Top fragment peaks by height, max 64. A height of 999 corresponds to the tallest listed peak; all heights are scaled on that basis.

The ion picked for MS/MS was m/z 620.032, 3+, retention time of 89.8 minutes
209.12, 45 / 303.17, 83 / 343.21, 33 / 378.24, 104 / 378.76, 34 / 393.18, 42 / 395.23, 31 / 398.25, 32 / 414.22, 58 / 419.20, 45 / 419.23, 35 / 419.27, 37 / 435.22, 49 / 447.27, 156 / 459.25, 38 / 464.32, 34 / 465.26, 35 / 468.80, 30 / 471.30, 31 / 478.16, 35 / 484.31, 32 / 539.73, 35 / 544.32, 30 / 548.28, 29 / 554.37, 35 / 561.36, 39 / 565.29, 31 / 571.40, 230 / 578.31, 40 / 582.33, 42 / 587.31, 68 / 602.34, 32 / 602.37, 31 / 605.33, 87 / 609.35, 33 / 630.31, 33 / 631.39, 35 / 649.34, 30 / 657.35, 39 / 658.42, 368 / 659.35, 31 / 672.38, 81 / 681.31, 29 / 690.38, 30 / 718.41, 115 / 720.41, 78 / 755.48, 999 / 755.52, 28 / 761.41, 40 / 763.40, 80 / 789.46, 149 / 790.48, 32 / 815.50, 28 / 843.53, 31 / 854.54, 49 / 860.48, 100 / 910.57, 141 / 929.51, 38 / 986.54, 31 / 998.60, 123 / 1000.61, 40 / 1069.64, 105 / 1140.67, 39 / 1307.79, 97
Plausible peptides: {"YALVSALAASGVPSLVLAR": "99%"}
PTMs: none | Intensity explained: 61% | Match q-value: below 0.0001 | Observed mass: 1857.074 Da
Interpreted peaks: 755.48 is y7; 658.42 is y6; 571.40 is y5; 447.27 is b4; 789.46 is b8; 998.60 is y10; 718.41 is b7; 1069.64 is y11; 378.24 is y7++; 860.48 is b9; 1307.79 is y14-NH3; 605.33 is b6; 587.31 is b6-H2O; 854.54 is y8; 1140.67 is y12; 929.51 is b10-H2O; 419.27 is y8-NH3++; 554.37 is y5-NH3; 986.54 is b11-H2O

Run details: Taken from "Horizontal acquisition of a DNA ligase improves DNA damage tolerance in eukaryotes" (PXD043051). In terms of species, the sample is from Adineta vaga. Sample details: material: whole animal soluble protein extract. Proteins were subjected to digestion with trypsin. The peptides were measured on timsTOF Pro.